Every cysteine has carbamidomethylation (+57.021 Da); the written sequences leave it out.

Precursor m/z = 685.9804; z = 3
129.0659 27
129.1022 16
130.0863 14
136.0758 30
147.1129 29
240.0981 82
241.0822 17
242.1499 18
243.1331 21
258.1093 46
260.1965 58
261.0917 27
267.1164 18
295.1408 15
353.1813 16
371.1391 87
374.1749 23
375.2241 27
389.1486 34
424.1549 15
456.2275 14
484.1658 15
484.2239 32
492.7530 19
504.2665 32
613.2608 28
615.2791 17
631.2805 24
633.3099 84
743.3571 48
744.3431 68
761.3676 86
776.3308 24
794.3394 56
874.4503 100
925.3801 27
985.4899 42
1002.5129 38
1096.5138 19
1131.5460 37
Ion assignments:
mz,ion
129.1022,y1-H2O
130.0863,y1-NH3
136.0758,immonium Y
147.1129,y1
240.0981,b2-H2O
241.0822,b2-NH3
242.1499,QL internal
243.1331,LE internal
258.1093,b2
260.1965,y2
261.0917,ME internal
371.1391,b3-H2O
374.1749,MLE internal
375.2241,y3
389.1486,b3
424.1549,EYM internal
484.2239,b4-H2O
492.7530,y8-H2O 2+
504.2665,y4
613.2608,b5-H2O
631.2805,b5
633.3099,y5
743.3571,y6-H2O
744.3431,y6-NH3
761.3676,y6
776.3308,b6-H2O
794.3394,b6
874.4503,y7
925.3801,b7
985.4899,y8-NH3
1002.5129,y8
1131.5460,y9
Proposed peptide: EQMLEYMEQLQEEDLK - 0.99
Mods: none | Elemental formula: C87H138N20O33S2 | Theoretical neutral mass: 2054.9177 Da | Precursor error: +0.8 ppm | Bond coverage: 13 of 15 | Precursor neutral mass: 2054.919 Da | Stretches of unproven order: E1-Q2, L4-E5

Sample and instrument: The sample originates from Homo sapiens. The digestion used trypsin. Peptides were fragmented with HCD.